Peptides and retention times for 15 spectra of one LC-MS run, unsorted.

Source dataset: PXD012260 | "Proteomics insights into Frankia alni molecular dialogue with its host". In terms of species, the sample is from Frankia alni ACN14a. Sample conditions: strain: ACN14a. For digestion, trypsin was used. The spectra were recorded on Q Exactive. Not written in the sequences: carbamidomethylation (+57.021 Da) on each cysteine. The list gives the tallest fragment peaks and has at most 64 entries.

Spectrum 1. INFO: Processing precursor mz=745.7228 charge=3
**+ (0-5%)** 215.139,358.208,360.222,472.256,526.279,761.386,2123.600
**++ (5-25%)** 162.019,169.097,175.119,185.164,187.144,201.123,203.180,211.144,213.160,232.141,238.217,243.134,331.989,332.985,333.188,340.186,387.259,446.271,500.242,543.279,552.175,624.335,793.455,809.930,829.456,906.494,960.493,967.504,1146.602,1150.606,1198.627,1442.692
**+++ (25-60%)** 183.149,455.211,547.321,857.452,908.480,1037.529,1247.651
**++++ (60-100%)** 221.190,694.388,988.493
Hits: {"DIDRPFLMPIEDVFTITGR": 0.99}
Ion assignments: {"988.493": "b8", "694.388": "y6", "857.452": "b7", "1037.529": "y9", "455.211": "internal-PIED", "183.149": "internal-PI-CO", "547.321": "y5", "908.480": "y8", "1247.651": "y11", "175.119": "y1", "960.493": "a8", "793.455": "y7", "211.144": "internal-PI", "201.123": "a2", "446.271": "y4", "1442.692": "b12", "333.188": "y3", "340.186": "internal-PIE", "829.456": "a7", "624.335": "y11 2+", "1198.627": "b10", "232.141": "y2", "1150.606": "y10", "187.144": "internal-TI-CO", "543.279": "b9 2+", "243.134": "internal-IE", "500.242": "b4", "215.139": "internal-TI"}
RT (min): 64.5

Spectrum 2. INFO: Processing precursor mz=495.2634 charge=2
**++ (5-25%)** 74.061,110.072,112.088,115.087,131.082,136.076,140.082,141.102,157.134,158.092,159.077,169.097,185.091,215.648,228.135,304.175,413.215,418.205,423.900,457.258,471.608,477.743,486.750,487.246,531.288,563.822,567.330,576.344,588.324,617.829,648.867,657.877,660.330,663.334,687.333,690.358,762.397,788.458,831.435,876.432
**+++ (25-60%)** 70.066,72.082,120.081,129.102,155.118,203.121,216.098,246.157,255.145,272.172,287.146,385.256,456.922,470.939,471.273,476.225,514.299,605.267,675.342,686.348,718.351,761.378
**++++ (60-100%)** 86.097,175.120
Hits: {"FRGDEIPR": 0.99}
Ion assignments: {"86.097": "imm L/I", "175.120": "y1", "605.267": "b5", "255.145": "y2-NH3", "70.066": "imm P", "686.348": "y6", "514.299": "y4", "476.225": "b4", "120.081": "imm F", "272.172": "y2", "718.351": "b6", "385.256": "y3", "486.750": "prec-NH3 2+", "112.088": "imm R-NH3", "413.215": "y7-NH3 2+", "690.358": "a6", "158.092": "y1-NH3", "304.175": "b2"}
Probable co-eluting peptide: SAGVSGLGEGR/2 at m/z 495.25, with b2 159.077, b3 216.098, y4 418.205, y5 531.288, y7 675.342, y9 831.435
RT (min): 21.3

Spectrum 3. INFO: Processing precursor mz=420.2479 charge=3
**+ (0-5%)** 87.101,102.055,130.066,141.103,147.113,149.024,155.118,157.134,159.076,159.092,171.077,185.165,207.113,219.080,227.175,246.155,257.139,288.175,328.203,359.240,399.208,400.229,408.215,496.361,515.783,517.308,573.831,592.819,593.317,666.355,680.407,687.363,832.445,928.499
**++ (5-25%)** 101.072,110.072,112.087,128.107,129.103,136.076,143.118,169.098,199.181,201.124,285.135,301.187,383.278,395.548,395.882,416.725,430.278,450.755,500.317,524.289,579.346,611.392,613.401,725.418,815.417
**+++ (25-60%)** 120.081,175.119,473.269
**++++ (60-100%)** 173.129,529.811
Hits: {"TVIIQEMIRR": 0.99}
Ion assignments: {"173.129": "a2", "529.811": "y8 2+", "175.119": "y1", "473.269": "y7 2+", "201.124": "b2", "199.181": "internal-II-CO", "101.072": "imm Q", "416.725": "y6 2+", "579.346": "y9 2+", "112.087": "imm R-NH3", "227.175": "internal-II", "102.055": "imm E", "832.445": "y6", "687.363": "y5-NH3", "408.215": "y6-NH3 2+", "288.175": "y4 2+"}
RT (min): 38.6

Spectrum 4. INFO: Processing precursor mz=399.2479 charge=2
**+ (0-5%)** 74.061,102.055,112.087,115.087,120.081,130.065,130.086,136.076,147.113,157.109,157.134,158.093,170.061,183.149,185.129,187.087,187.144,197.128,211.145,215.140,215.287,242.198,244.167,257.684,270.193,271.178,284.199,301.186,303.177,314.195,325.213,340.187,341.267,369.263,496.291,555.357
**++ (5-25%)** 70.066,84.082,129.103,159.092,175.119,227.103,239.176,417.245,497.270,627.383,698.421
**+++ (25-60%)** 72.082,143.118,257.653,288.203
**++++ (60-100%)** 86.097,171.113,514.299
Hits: {"VALPELR": 0.99}
Ion assignments: {"86.097": "imm L/I", "514.299": "y4", "171.113": "b2", "72.082": "imm V", "143.118": "a2", "288.203": "y2", "257.653": "y4 2+", "175.119": "y1", "627.383": "y5", "70.066": "imm P", "497.270": "y4-NH3", "698.421": "y6", "227.103": "internal-PE", "417.245": "y3", "157.134": "internal-AL-CO", "314.195": "y5 2+", "270.193": "y2-H2O", "183.149": "internal-LP-CO", "340.187": "internal-LPE", "284.199": "b3", "271.178": "y2-NH3", "158.093": "y1-NH3", "102.055": "imm E", "211.145": "internal-LP", "112.087": "imm R-NH3", "496.291": "y4-H2O", "185.129": "internal-AL", "157.109": "y1-H2O"}
RT (min): 40.0

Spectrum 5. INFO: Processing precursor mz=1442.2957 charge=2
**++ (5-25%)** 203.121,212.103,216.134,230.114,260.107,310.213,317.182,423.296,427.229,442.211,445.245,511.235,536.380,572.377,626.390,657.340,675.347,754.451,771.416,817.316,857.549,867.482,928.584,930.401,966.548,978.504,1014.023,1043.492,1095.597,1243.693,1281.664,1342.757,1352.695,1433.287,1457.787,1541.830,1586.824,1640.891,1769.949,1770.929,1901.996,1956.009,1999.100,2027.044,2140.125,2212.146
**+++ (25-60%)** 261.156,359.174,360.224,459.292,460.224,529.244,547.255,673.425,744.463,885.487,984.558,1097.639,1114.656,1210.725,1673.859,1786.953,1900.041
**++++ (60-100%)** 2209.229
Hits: {"VMQTSKPLVIISEDVEGEALATLVVNK": 0.99}
Ion assignments: {"2209.229": "y21", "984.558": "b9", "1673.859": "y16", "1900.041": "y18", "1097.639": "b10", "261.156": "y2", "360.224": "y3", "359.174": "b3", "1786.953": "y17", "1210.725": "b11", "529.244": "b5-H2O", "673.425": "y6", "744.463": "y7", "459.292": "y4", "460.224": "b4", "1114.656": "y11", "885.487": "b8", "547.255": "b5", "675.347": "b6", "572.377": "y5", "928.584": "y9", "230.114": "internal-QT", "317.182": "internal-TSK", "1342.757": "y13", "1541.830": "b14", "867.482": "b8-H2O", "857.549": "y8", "1769.949": "b16", "310.213": "internal-PLV", "1457.787": "y14", "1243.693": "y12", "260.107": "internal-MQ", "966.548": "b9-H2O", "1999.100": "y19", "1640.891": "b15", "212.103": "internal-QT-H2O", "216.134": "internal-SK", "657.340": "b6-H2O", "423.296": "internal-PLVI", "1586.824": "y15", "442.211": "b4-H2O", "1433.287": "prec-H2O 2+", "1014.023": "b19 2+", "203.121": "a2", "771.416": "b14 2+", "536.380": "internal-PLVII", "2140.125": "b20", "1956.009": "b18", "978.504": "b18 2+", "2027.044": "b19"}
RT (min): 58.9

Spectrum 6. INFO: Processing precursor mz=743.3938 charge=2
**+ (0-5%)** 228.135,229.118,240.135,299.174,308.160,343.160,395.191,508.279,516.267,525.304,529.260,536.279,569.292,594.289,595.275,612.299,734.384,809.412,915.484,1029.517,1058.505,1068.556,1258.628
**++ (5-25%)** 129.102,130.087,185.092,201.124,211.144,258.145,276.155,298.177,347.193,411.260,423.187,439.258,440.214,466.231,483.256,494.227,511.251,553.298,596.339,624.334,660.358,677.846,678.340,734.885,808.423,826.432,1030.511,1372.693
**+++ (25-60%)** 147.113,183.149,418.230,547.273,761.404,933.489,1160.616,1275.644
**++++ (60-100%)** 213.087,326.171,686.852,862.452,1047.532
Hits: {"LPDLNATTIEAAEK": 0.99}
Ion assignments: {"326.171": "b3", "213.087": "internal-PD", "1047.532": "y10", "686.852": "y13 2+", "862.452": "y8", "933.489": "y9", "1275.644": "y12", "418.230": "y4", "761.404": "y7", "183.149": "a2", "1160.616": "y11", "147.113": "y1", "547.273": "y5", "411.260": "a4", "347.193": "y3", "440.214": "internal-PDLN", "678.340": "y13-NH3 2+", "276.155": "y2", "129.102": "y1-H2O", "211.144": "b2", "258.145": "y2-H2O", "511.251": "internal-PDLNA", "660.358": "y6", "185.092": "internal-PD-CO", "130.087": "y1-NH3", "439.258": "b4", "553.298": "b5", "677.846": "y13-H2O 2+", "201.124": "internal-DL-CO", "1372.693": "y13", "826.432": "b8", "298.177": "a3", "624.334": "b6", "734.885": "prec-NH3 2+", "1030.511": "y10-NH3", "596.339": "a6", "808.423": "b8-H2O", "229.118": "internal-DL", "612.299": "internal-PDLNAT", "308.160": "b3-H2O", "734.384": "prec-H2O 2+", "529.260": "y5-H2O", "299.174": "internal-LNA", "525.304": "a5", "1029.517": "y10-H2O", "1068.556": "b10", "343.160": "internal-DLN", "915.484": "y9-H2O", "1258.628": "y12-NH3", "228.135": "internal-LN"}
RT (min): 46.5

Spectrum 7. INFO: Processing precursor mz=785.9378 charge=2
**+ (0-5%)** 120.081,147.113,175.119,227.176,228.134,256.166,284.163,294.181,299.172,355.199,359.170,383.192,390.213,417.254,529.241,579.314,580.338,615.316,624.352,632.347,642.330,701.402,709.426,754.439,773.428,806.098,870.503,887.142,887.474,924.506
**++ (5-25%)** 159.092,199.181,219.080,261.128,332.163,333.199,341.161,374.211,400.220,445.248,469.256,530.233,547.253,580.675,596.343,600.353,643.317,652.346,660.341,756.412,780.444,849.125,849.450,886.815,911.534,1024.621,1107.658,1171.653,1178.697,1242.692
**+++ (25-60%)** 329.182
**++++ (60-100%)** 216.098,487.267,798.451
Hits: {"TNLAM(+15.99)LIPTLPGWK": 0.99}
Ion assignments: {"487.267": "y4", "798.451": "y7", "216.098": "b2", "329.182": "b3", "911.534": "y8", "332.163": "internal-LAM(+15.99)", "1024.621": "y9", "400.220": "b4", "660.341": "b6", "159.092": "imm W", "219.080": "internal-AM(+15.99)", "600.353": "y5", "341.161": "internal-PGW", "643.317": "b6-NH3", "445.248": "internal-LAM(+15.99)L", "1107.658": "y10-CH4SO", "374.211": "internal-M(+15.99)LI", "1171.653": "y10", "547.253": "b5", "596.343": "b6-CH4SO", "1178.697": "y11-CH4SO", "1242.692": "y11", "469.256": "y4-H2O", "530.233": "b5-NH3", "780.444": "y7-H2O", "652.346": "internal-PTLPGW", "199.181": "internal-LI-CO", "261.128": "internal-M(+15.99)L", "709.426": "b7-CH4SO", "390.213": "y3", "383.192": "b4-NH3", "227.176": "internal-LI", "642.330": "b6-H2O", "632.347": "a6", "228.134": "internal-NL", "701.402": "y6", "529.241": "b5-H2O", "773.428": "b7", "147.113": "y1", "299.172": "internal-NLA"}
RT (min): 58.9

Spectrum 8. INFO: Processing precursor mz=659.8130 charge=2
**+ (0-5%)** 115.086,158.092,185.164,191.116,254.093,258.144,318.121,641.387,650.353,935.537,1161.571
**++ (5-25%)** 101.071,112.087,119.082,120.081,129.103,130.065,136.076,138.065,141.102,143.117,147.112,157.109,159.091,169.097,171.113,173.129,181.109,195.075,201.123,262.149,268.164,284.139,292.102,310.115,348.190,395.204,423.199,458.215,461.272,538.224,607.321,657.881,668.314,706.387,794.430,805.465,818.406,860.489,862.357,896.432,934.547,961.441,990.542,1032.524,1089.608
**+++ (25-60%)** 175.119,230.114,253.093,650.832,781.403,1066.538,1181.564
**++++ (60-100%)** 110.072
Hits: {"HDGIDLGLYCR": 0.99}
Ion assignments: {"110.072": "imm H", "253.093": "b2", "175.119": "y1", "1066.538": "y9", "1181.564": "y10", "781.403": "y6", "896.432": "y7", "668.314": "y5", "136.076": "imm Y", "538.224": "b5", "395.204": "a4", "310.115": "b3", "171.113": "internal-GI", "112.087": "imm R-NH3", "423.199": "b4", "157.109": "y1-H2O", "292.102": "b3-H2O", "143.117": "internal-GI-CO", "158.092": "y1-NH3", "318.121": "y2-NH3"}
RT (min): 40.6

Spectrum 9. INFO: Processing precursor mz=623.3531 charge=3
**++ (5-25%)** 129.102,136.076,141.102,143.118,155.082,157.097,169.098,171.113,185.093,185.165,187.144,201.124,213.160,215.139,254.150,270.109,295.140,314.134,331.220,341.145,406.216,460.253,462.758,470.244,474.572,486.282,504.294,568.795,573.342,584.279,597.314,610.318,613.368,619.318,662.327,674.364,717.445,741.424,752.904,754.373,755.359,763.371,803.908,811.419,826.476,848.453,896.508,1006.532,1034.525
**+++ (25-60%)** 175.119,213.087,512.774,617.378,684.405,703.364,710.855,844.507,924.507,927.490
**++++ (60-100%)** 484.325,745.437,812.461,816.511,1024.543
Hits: {"VRFTLQVPDGAAEPVIR": 0.99}
Ion assignments: {"745.437": "b6", "1024.543": "y10", "816.511": "a7", "812.461": "y8", "484.325": "y4", "844.507": "b7", "175.119": "y1", "927.490": "y9", "684.405": "y6", "512.774": "y10 2+", "213.087": "internal-PD", "617.378": "b5", "613.368": "y5", "270.109": "internal-PDG", "187.144": "internal-TL-CO", "185.093": "internal-PD-CO", "215.139": "internal-TL", "185.165": "internal-VI-CO", "717.445": "a6", "504.294": "b4", "341.145": "internal-PDGA", "674.364": "y13-NH3 2+", "1006.532": "y10-H2O", "486.282": "b4-H2O", "213.160": "internal-VI"}
RT (min): 49.5

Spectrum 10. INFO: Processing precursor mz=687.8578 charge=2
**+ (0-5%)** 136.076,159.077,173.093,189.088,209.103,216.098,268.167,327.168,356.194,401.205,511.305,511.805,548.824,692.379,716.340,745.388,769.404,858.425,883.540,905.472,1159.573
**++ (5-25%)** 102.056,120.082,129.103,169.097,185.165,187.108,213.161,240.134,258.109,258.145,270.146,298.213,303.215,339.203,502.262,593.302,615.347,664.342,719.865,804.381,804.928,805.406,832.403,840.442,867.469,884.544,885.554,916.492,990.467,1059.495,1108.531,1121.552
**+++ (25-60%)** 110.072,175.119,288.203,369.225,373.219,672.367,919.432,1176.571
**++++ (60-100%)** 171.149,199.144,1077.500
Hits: {"VVVSASCGIEPTR": 0.99}
Ion assignments: {"199.144": "b2", "171.149": "a2", "1077.500": "y10", "919.432": "y8", "1176.571": "y11", "175.119": "y1", "373.219": "y3", "672.367": "y6", "990.467": "y9", "832.403": "y7", "502.262": "y4", "240.134": "internal-VSA-H2O", "298.213": "b3", "169.097": "internal-VS-H2O", "187.108": "internal-VS", "615.347": "y5", "1059.495": "y10-H2O", "102.056": "imm E", "258.145": "internal-VSA", "159.077": "internal-SA", "356.194": "y3-NH3"}
RT (min): 31.3

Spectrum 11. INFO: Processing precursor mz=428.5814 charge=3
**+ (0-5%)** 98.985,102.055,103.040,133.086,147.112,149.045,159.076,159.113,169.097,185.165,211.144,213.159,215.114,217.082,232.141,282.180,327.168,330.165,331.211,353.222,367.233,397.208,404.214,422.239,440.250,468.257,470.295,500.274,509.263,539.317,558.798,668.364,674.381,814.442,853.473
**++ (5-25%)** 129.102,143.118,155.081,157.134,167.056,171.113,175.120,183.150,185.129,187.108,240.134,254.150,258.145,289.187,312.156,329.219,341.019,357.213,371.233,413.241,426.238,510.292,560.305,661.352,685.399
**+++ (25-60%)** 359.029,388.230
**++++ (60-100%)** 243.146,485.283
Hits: {"VSAVLESLPGVGR": 0.99}
Ion assignments: {"485.283": "y5", "243.146": "y5 2+", "388.230": "y4", "258.145": "b3", "143.118": "internal-AV-CO", "175.120": "y1", "240.134": "b3-H2O", "155.081": "internal-PG", "357.213": "b4", "413.241": "internal-AVLE", "254.150": "internal-PGV", "312.156": "internal-LES-H2O", "171.113": "internal-AV", "183.150": "internal-LP-CO", "187.108": "b2", "685.399": "y7", "329.219": "a4", "330.165": "internal-LES", "331.211": "y3", "468.257": "y5-NH3", "232.141": "y2", "159.113": "a2", "217.082": "internal-ES", "213.159": "internal-VL", "185.165": "internal-VL-CO", "470.295": "b5", "159.076": "internal-SA", "102.055": "imm E", "814.442": "y8", "668.364": "b7-H2O", "169.097": "b2-H2O", "215.114": "y2-NH3", "367.233": "internal-LPGV", "211.144": "internal-LP"}
RT (min): 49.4

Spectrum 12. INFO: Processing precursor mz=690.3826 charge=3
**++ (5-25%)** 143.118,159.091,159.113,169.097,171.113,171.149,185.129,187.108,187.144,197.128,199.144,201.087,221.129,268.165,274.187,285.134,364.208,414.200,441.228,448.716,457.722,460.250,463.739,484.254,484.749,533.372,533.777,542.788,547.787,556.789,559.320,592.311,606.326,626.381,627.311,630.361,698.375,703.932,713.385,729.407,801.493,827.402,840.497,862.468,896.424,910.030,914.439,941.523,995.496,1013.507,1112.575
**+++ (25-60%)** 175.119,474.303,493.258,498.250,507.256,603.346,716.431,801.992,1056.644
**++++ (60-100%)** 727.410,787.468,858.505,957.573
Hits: {"HFKVDAESVVVAALESLVR": 0.99}
Ion assignments: {"858.505": "y8", "957.573": "y9", "787.468": "y7", "716.431": "y6", "603.346": "y5", "507.256": "b9 2+", "498.250": "b9-H2O 2+", "175.119": "y1", "1056.644": "y10", "474.303": "y4", "1013.507": "b9", "457.722": "b8 2+", "556.789": "b10 2+", "448.716": "b8-H2O 2+", "1112.575": "b10", "169.097": "internal-SV-H2O", "914.439": "b8", "827.402": "b7", "995.496": "b9-H2O", "187.108": "internal-SV", "547.787": "b10-H2O 2+", "171.149": "internal-VV-CO", "285.134": "b2", "840.497": "y8-H2O", "199.144": "internal-VV", "171.113": "internal-VA", "201.087": "internal-AE", "274.187": "y2", "606.326": "b11 2+", "159.113": "internal-SV-CO", "896.424": "b8-H2O", "143.118": "internal-VA-CO", "185.129": "internal-AL"}
RT (min): 60.1

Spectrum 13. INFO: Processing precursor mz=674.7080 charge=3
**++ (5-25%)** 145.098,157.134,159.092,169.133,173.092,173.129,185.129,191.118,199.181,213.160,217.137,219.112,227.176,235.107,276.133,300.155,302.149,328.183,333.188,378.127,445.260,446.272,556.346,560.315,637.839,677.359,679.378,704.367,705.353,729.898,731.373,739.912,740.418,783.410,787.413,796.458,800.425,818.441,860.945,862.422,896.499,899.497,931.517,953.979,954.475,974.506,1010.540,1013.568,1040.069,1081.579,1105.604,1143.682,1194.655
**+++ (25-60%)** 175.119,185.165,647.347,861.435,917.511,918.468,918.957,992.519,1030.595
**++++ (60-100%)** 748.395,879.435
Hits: {"LVDFKNTVLIMTSNLGTR": 0.99}
Ion assignments: {"748.395": "y7", "879.435": "y8", "647.347": "y6", "992.519": "y9", "1030.595": "b9", "185.165": "a2", "917.511": "b8", "175.119": "y1", "818.441": "b7", "1105.604": "y10", "213.160": "b2", "560.315": "y5", "333.188": "y3", "199.181": "internal-LI-CO", "328.183": "b3", "446.272": "y4", "800.425": "b7-H2O", "899.497": "b8-H2O", "1013.568": "b9-NH3", "227.176": "internal-LI", "1143.682": "b10", "974.506": "y9-H2O", "731.373": "y7-NH3", "679.378": "b12-H2O 2+"}
RT (min): 56.0

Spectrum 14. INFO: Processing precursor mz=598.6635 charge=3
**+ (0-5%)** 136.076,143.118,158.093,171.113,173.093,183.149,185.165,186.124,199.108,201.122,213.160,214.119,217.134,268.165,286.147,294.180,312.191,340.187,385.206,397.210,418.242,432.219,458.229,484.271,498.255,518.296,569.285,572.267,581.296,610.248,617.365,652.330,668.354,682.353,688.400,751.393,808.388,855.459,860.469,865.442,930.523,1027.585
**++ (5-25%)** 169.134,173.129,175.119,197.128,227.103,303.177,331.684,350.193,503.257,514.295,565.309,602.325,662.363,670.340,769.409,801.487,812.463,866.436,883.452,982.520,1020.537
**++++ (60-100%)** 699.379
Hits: {"TPITADAVNVLPVAEAGR": 0.99}
Ion assignments: {"699.379": "y7", "883.452": "b9", "503.257": "y5", "670.340": "b7", "350.193": "y7 2+", "769.409": "b8", "169.134": "internal-PV-CO", "602.325": "y6", "175.119": "y1", "812.463": "y8", "303.177": "y3", "982.520": "b10", "197.128": "internal-PV", "652.330": "b7-H2O", "185.165": "internal-VL-CO", "865.442": "b9-H2O", "498.255": "internal-PITAD", "268.165": "internal-PVA", "199.108": "b2", "682.353": "y7-NH3", "432.219": "y4", "214.119": "internal-VN", "484.271": "b5", "397.210": "internal-PVAE", "186.124": "internal-VN-CO", "213.160": "internal-VL", "171.113": "a2", "751.393": "b8-H2O", "312.191": "b3", "173.093": "internal-TA", "286.147": "y3-NH3", "581.296": "b6-H2O", "294.180": "b3-H2O", "855.459": "a9", "158.093": "y1-NH3"}
RT (min): 53.0

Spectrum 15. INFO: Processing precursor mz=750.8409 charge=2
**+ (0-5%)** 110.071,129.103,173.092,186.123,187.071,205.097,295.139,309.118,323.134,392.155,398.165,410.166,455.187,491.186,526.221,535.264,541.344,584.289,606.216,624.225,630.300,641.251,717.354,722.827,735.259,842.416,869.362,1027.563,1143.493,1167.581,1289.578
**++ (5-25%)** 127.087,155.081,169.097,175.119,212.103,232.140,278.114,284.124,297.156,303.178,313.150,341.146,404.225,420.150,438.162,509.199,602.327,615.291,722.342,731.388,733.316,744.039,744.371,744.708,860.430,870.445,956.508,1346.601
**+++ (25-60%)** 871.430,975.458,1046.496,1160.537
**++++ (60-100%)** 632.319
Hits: {"GPGENADEVPMTAGR": 0.99}
Ion assignments: {"632.319": "y6", "975.458": "y9", "1160.537": "y11", "1046.496": "y10", "860.430": "y8", "731.388": "y7", "127.087": "a2", "155.081": "b2", "175.119": "y1", "1346.601": "y13", "212.103": "b3", "284.124": "internal-PGE", "341.146": "b4", "438.162": "b5-NH3", "509.199": "b6-NH3", "313.150": "a4", "303.178": "y3", "404.225": "y4", "232.140": "y2", "615.291": "y6-NH3", "398.165": "internal-PGEN", "869.362": "b9", "526.221": "b6", "624.225": "b7-NH3", "455.187": "b5", "323.134": "b4-H2O", "641.251": "b7", "187.071": "internal-GE", "535.264": "y5", "1289.578": "y12", "842.416": "y8-H2O", "173.092": "internal-TA"}
RT (min): 29.2